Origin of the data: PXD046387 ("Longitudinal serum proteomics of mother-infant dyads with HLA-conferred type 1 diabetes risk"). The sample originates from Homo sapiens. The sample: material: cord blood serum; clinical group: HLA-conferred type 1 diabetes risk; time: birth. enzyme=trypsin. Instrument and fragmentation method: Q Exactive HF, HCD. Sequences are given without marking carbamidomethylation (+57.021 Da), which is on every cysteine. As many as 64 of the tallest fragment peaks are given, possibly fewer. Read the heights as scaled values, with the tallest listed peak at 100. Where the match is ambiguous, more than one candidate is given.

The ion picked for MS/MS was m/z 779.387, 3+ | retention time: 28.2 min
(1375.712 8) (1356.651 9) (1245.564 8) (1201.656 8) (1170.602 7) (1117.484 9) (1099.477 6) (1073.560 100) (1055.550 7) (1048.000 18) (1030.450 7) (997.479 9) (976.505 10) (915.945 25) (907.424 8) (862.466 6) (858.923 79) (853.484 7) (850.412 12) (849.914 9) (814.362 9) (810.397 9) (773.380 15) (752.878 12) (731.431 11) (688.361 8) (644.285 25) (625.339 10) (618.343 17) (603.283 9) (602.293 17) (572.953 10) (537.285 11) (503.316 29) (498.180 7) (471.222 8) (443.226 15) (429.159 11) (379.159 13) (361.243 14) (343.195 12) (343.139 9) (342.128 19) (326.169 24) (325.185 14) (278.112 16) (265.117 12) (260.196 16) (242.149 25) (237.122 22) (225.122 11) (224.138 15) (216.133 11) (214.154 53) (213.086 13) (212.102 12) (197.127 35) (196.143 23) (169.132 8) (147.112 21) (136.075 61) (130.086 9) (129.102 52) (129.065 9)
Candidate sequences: {"QLTYNPDESSKPNMIDAATLK": "99%"}
Formula: C100H162N26O36S; Calculated monoisotopic mass: 2335.1366 Da; Share of listed intensity explained: 85%; Bond coverage: 17 of 20; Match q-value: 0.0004; Precursor neutral mass: 2335.139 Da
What each peak is: y1-H2O (129.102); y1-NH3 (130.086); imm. Y (136.075); y1 (147.112); int. NP (212.102); int. PD (213.086); a2 (214.154); int. SK (216.133); b2-H2O (224.138); b2-NH3 (225.122); int. TY-CO (237.122); b2 (242.149); y2 (260.196); int. TY (265.117); int. YN (278.112); b3-H2O (325.185); b3-NH3 (326.169); int. PDE (342.128); int. PNM (343.139); b3 (343.195); y3 (361.243); int. TYN (379.159); int. PDES (429.159); y5 (503.316); y10²⁺ (537.285); b5-H2O (602.293); y6 (618.343); int. PDESSK (644.285); y13²⁺ (688.361); y7 (731.431); y14²⁺ (752.878); precursor-H2O³⁺ (773.380); y15²⁺ (810.397); b7-H2O (814.362); y16-H2O²⁺ (849.914); y16-NH3²⁺ (850.412); y16²⁺ (858.923); y8 (862.466); y17-NH3²⁺ (907.424); y17²⁺ (915.945); y9 (976.505); y18²⁺ (997.479); b9-H2O (1030.450); y19²⁺ (1048.000); y10-H2O (1055.550); y10 (1073.560); b10-H2O (1117.484); y11 (1201.656); b11-H2O (1245.564); y13 (1375.712)